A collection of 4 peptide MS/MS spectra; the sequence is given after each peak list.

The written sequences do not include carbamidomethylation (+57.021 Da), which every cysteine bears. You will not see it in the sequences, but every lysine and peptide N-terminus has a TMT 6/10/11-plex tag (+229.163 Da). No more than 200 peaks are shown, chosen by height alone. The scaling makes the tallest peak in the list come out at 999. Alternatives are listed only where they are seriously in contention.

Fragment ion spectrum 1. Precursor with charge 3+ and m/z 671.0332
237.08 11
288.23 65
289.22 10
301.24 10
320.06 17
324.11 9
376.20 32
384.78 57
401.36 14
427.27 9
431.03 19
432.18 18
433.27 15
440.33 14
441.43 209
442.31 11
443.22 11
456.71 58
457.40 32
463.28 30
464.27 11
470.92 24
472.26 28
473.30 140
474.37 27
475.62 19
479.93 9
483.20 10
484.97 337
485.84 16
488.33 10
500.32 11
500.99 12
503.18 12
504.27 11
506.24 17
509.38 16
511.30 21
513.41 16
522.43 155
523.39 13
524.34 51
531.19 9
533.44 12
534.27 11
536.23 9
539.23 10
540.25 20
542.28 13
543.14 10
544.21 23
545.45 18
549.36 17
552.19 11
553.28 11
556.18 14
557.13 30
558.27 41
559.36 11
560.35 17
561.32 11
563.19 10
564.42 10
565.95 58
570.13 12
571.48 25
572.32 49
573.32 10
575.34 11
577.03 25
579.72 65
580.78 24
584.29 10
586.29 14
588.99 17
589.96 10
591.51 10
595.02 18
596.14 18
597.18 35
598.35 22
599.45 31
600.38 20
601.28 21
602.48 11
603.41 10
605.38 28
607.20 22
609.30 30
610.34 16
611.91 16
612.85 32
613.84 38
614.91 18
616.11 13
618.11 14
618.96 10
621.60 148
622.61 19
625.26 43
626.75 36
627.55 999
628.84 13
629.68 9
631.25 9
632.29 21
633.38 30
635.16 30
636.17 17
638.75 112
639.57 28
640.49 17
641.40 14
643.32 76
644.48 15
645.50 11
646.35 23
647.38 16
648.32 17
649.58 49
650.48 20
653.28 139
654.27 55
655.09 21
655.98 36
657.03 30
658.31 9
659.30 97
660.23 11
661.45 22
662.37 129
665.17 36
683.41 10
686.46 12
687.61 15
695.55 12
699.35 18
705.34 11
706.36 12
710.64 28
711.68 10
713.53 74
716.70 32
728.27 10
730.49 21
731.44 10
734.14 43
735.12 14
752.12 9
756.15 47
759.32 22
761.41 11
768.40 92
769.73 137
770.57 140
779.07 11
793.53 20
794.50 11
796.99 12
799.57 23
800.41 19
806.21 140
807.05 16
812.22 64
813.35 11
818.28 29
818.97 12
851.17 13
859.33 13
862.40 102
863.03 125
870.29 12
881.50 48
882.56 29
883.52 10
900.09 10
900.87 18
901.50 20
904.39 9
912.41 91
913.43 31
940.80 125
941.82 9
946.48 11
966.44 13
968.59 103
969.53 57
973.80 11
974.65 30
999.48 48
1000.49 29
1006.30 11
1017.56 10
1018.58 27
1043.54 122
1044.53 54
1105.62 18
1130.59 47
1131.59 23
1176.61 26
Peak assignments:
m/z 288.23: y2 +RL
m/z 472.26: y4 +AL
m/z 601.28: y5 +E
m/z 730.49: y6 +E
m/z 1043.54: y9 +PSE
m/z 522.43: y9^2+
m/z 1130.59: y10 +S
m/z 565.95: y10^2+
m/z 511.30: b3 +APL
m/z 768.40: b5 +QE
m/z 881.50: b6 +L
m/z 441.43: b6^2+
m/z 968.59: b7 +S
m/z 484.97: b7^2+
m/z 770.57: b12^2+
m/z 806.21: b13^2+ +A
m/z 862.40: b14^2+ +L
m/z 940.80: b15^2+ +R
m/z 627.55: b15^3+
m/z 602.48: y5 isotope
m/z 731.44: y6 isotope
m/z 882.56: b6 isotope
m/z 969.53: b7 isotope
m/z 1044.53: y9 isotope
m/z 1131.59: y10 isotope
Best hit: APLQELSPSEEEALRL 0.99
Mods: only the fixed ones; Mass error: -2.9 ppm; Bonds covered: 10 of 15; Species: Rattus norvegicus

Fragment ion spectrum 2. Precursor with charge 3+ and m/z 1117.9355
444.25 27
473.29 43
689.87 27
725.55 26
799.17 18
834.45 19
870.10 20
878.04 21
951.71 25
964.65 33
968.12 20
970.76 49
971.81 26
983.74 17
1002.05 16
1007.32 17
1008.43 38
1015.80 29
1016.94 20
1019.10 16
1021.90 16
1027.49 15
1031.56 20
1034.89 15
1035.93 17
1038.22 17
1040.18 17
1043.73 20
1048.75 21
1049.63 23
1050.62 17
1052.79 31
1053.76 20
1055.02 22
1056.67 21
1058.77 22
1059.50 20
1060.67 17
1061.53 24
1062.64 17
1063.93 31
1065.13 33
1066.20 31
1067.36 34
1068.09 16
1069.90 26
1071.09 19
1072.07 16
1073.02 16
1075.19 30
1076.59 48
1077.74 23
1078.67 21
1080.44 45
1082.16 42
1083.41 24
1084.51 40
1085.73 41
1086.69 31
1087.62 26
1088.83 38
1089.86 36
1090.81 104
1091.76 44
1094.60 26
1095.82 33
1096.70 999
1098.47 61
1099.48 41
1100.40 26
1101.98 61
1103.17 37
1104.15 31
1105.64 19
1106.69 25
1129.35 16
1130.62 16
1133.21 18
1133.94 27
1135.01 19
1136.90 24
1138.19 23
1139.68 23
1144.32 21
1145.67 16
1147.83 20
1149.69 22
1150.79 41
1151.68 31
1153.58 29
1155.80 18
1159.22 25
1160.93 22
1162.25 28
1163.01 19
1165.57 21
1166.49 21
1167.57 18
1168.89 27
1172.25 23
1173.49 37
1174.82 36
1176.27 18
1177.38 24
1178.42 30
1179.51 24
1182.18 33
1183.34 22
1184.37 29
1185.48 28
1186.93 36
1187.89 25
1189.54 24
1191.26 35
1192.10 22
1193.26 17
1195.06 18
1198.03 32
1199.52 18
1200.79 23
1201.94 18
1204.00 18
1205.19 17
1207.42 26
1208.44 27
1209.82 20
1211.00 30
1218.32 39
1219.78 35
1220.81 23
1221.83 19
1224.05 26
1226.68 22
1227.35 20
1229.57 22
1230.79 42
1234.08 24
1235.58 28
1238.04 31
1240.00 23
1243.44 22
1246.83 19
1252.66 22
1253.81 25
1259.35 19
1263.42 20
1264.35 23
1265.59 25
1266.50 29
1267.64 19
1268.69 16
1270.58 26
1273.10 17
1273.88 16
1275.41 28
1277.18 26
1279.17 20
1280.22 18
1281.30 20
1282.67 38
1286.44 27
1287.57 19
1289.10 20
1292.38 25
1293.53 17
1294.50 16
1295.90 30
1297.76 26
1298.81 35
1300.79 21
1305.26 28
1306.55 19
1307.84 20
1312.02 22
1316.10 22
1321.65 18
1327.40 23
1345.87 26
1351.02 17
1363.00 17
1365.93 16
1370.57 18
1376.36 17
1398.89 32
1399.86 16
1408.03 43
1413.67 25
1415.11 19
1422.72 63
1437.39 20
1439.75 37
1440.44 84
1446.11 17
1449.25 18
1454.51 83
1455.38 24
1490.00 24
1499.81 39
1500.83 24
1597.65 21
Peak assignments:
m/z 473.29: y2 +PK
m/z 964.65: y6
m/z 1150.79: y7 +W
m/z 1297.76: y8 +F
m/z 1398.89: y9 +T
m/z 1499.81: y10 +T
m/z 1454.51: y24^2+
m/z 444.25: b2 +TL
m/z 1151.68: y7 isotope
m/z 1399.86: y9 isotope
m/z 1500.83: y10 isotope
Best hit: TLPTNTLM(ox)GFGAFAALTTFWYATRPK via the M+1 peak 0.90
Mods: oxidation on M8; Bonds covered: 7 of 25; Species: Rattus norvegicus

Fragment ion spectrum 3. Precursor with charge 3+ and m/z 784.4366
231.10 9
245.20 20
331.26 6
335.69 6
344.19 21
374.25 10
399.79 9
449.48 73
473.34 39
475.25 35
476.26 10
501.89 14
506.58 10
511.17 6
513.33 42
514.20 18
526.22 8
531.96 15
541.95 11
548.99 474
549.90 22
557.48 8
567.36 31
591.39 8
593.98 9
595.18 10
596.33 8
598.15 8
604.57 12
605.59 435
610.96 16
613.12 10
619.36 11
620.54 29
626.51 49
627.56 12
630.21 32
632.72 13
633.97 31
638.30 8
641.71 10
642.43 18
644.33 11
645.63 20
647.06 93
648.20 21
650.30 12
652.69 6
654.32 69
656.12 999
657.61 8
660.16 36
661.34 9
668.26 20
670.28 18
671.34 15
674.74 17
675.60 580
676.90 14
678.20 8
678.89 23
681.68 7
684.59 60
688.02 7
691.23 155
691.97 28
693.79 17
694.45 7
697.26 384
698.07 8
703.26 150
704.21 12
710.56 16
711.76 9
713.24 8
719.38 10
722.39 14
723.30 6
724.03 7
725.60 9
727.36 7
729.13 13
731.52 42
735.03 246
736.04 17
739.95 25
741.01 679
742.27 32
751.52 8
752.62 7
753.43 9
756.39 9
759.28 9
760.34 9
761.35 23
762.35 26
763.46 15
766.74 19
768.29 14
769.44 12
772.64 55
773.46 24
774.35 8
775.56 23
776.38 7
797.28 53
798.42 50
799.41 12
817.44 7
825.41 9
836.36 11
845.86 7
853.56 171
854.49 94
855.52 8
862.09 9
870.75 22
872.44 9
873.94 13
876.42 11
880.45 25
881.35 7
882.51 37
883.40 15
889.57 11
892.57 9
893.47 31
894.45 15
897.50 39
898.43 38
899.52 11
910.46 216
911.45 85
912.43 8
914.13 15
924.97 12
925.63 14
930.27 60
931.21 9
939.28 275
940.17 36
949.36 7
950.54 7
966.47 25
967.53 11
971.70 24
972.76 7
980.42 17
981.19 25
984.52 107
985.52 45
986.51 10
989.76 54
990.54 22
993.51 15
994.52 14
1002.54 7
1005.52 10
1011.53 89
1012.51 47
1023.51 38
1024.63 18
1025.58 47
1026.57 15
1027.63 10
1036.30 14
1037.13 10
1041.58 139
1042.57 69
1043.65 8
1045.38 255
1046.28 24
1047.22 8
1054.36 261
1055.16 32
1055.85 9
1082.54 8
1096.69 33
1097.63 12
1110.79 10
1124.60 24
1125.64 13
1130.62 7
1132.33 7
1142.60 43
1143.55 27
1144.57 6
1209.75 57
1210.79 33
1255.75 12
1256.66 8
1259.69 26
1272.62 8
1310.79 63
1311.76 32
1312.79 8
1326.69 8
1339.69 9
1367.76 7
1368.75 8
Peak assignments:
m/z 245.20: y2 +IL
m/z 475.25: y4 +TE
m/z 984.52: y9
m/z 1041.58: y10 +G
m/z 1142.60: y11 +T
m/z 897.50: b6
m/z 1025.58: b7 +Q
m/z 1096.69: b8 +A
m/z 548.99: b8^2+
m/z 1209.75: b9 +L
m/z 605.59: b9^2+
m/z 1310.79: b10 +T
m/z 656.12: b10^2+
m/z 684.59: b11^2+ +G
m/z 882.51: b15^2+
m/z 939.28: b16^2+ +I
m/z 1054.36: b18^2+ +TE
m/z 647.06: b10-18^2+
m/z 675.60: b11-18^2+
m/z 1045.38: b18-18^2+
m/z 476.26: y4 isotope
m/z 985.52: y9 isotope
m/z 1026.57: b7 isotope
m/z 1042.57: y10 isotope
m/z 1097.63: b8 isotope
m/z 1143.55: y11 isotope
m/z 1210.79: b9 isotope
m/z 1311.76: b10 isotope
Best hit: TPEIQVQALTGPNQGITEIL 0.90
Mods: only the fixed ones; Mass error: -2.9 ppm; Bonds covered: 9 of 19; Species: Rattus norvegicus

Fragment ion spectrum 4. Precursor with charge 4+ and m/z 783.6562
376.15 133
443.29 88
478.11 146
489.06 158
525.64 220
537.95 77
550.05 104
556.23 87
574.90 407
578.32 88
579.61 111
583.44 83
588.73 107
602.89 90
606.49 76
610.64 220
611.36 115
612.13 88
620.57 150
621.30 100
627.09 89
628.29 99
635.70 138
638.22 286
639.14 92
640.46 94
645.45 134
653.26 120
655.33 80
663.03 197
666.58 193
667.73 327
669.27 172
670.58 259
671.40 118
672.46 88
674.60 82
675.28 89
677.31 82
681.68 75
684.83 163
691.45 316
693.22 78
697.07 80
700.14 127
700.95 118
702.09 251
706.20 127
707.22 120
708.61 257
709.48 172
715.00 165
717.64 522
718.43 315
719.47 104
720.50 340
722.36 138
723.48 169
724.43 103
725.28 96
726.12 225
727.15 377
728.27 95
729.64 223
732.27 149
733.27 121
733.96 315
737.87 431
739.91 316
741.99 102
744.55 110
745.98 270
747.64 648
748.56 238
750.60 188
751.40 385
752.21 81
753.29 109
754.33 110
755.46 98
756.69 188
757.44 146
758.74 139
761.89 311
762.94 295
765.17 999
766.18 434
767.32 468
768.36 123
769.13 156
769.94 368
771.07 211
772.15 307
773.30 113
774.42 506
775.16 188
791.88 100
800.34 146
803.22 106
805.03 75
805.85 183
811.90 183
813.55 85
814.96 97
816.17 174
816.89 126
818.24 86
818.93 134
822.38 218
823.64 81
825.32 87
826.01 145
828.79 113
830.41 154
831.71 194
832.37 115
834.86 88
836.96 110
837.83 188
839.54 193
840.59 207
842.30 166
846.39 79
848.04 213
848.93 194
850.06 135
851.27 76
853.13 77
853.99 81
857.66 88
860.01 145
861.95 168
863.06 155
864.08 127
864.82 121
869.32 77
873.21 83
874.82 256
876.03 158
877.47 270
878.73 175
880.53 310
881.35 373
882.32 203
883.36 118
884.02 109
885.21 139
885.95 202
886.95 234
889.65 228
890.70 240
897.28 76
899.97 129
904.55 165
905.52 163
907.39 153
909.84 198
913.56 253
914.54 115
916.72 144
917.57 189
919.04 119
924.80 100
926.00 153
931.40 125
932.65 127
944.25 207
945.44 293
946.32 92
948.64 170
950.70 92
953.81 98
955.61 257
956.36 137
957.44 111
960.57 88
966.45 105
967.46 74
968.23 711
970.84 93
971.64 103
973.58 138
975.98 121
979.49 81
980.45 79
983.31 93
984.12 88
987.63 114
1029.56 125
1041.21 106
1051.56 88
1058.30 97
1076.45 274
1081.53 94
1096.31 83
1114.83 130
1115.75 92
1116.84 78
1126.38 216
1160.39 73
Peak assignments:
m/z 478.11: y4
m/z 638.22: y5 +C
m/z 767.32: y6 +E
m/z 880.53: y7 +L
m/z 979.49: y8 +V
m/z 727.15: y13^2+
m/z 574.90: b9^2+
m/z 717.64: b12^2+ +ALT
m/z 774.42: b13^2+ +L
m/z 639.14: y5 isotope
m/z 768.36: y6 isotope
Best hit: HGILATQVVALTLMTADGEVLECSESR via the M+2 peak 0.90; alternatively HGILATQ(deam)VVALTLMTADGEVLECSESR via the M+1 peak 0.10
Mods: only the fixed ones; Bonds covered: 9 of 26; Species: Rattus norvegicus

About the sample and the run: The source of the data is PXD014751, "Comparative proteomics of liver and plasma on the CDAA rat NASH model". Species: Rattus norvegicus. Conditions of this sample: strain: Han Wistar (RjHan:WI); time: 12 weeks on diet; diet: CDAA and CSAA animals mixed in one TMT plex. Enzyme used for proteolysis: trypsin. Peptides were fragmented with CID and the spectra were recorded on Orbitrap Fusion Lumos. Fragment tolerance: 0.5 m/z.